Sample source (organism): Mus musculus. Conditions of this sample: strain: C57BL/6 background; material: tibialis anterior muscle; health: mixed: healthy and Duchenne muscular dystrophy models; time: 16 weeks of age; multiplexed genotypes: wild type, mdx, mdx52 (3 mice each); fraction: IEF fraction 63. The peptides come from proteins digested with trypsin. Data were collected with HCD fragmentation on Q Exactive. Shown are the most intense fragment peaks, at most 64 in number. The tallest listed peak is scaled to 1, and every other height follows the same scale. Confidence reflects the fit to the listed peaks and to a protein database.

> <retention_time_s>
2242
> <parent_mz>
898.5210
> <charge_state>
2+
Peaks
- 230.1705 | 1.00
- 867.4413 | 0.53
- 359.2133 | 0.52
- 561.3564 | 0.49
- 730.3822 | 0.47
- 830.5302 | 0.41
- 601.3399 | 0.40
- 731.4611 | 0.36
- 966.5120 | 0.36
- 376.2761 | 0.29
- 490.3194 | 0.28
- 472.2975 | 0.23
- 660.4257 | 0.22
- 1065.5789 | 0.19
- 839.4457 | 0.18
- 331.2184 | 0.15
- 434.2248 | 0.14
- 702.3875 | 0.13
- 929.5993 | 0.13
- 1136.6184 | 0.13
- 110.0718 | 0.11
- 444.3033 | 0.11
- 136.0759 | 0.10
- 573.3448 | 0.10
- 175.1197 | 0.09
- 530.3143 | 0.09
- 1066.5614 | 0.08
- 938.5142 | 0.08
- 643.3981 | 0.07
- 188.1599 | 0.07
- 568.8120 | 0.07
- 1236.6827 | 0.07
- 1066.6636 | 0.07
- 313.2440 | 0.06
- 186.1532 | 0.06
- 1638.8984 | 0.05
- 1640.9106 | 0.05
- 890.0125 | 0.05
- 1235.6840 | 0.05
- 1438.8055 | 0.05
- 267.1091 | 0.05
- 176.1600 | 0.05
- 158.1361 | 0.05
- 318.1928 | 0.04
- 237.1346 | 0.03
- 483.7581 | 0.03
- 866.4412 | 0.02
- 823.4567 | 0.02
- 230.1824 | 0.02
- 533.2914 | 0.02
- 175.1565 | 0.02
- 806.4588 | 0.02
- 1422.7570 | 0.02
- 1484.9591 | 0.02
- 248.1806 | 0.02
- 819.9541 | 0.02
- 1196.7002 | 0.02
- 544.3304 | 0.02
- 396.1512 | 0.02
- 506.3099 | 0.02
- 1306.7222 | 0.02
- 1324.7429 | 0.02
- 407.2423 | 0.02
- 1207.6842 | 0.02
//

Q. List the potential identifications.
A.
- [TMT6plex]-ELEEHVVAVANK[TMT6plex] - 99%

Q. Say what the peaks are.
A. 110.0718 [imm. H]; 230.1705 [whole tag]; 237.1346 [int(HV)]; 267.1091 [int(EH)]; 331.2184 [a1]; 359.2133 [b1]; 376.2761 [y1]; 396.1512 [int(EEH)]; 407.2423 [int(HVVA)]; 444.3033 [a2]; 472.2975 [b2]; 483.7581 [b6^2+]; 490.3194 [y2]; 533.2914 [b7^2+]; 544.3304 [y3-17]; 561.3564 [y3]; 568.8120 [b8^2+]; 573.3448 [a3]; 601.3399 [b3]; 643.3981 [y4-17]; 660.4257 [y4]; 702.3875 [a4]; 730.3822 [b4]; 731.4611 [y5]; 830.5302 [y6]; 839.4457 [a5]; 867.4413 [b5]; 890.0125 [p-17^2+]; 929.5993 [y7]; 938.5142 [a6]; 966.5120 [b6]; 1065.5789 [b7]; 1066.6636 [y8]; 1136.6184 [b8]; 1207.6842 [a9]; 1235.6840 [b9]; 1236.6827 [b9 13C]; 1306.7222 [b10]; 1324.7429 [y10]

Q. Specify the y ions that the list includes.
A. y1, y2, y3, y4, y5, y6, y7, y8 and y10.

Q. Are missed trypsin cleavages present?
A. The peptide contains none.

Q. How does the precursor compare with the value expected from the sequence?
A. Theoretical m/z 898.5195; mass error +1.6 ppm.